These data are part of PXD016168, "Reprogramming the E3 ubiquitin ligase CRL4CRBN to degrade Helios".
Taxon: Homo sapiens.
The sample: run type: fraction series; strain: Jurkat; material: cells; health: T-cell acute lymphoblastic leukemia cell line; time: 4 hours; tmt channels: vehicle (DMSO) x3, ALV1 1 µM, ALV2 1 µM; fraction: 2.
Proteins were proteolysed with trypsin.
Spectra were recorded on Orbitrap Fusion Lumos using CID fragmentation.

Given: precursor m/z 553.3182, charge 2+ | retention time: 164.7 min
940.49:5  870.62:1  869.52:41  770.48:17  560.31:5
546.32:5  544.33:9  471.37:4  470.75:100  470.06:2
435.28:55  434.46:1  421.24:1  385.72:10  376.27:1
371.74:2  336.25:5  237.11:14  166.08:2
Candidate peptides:
1) (+229.16)-MAQPIVAF: favoured
Observed mass: 1104.622 Da
Fragment ions:
- 237.11: y2
- 544.33: prec-H2O^2
- 546.32: y5
- 560.31: b3
- 869.52: b6